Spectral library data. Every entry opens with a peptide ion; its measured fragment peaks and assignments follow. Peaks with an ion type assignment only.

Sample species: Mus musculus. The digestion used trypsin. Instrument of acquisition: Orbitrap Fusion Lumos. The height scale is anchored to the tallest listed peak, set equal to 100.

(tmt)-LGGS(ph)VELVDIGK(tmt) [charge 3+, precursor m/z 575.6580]
BEGIN PEAKS
433.296, 100 = y2+
852.405, 70 = b6+
661.407, 65 = y4+
754.428, 53 = b6-H3PO4+
376.275, 39 = y1+
546.380, 36 = y3+
230.170, 31 = cleaved tag
625.386, 30 = b5-H3PO4+
867.512, 21 = b7-H3PO4+
965.489, 21 = b7+
1081.607, 17 = b9-H3PO4+
760.476, 15 = y5+
526.318, 14 = b4-H3PO4+
102.055, 10 = immonium E
1179.583, 10 = b9+
328.186, 7 = int. LVD
937.494, 6 = a7+
END PEAKS
How sure: 99%

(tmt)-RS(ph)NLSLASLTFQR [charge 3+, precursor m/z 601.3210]
BEGIN PEAKS
568.663, 100 = precursor-H3PO4+++
425.212, 57 = b5-H2O++
822.446, 54 = y7+
751.409, 49 = y6+
230.170, 48 = cleaved tag
1022.562, 36 = y9+
935.530, 32 = y8+
551.293, 30 = y4+
285.171, 27 = b3-H3PO4++
560.789, 21 = b8-H2O++
175.119, 21 = y1+
595.319, 18 = precursor-H2O+++
120.080, 18 = immonium F
390.702, 17 = b4++
228.150, 16 = b2-H3PO4++
481.754, 15 = b6-H2O++
334.160, 14 = b3++
385.229, 14 = b5-H3PO4++
434.217, 14 = b5++
664.377, 14 = y5+
450.245, 11 = y3+
526.278, 11 = b7++
END PEAKS
How sure: 99%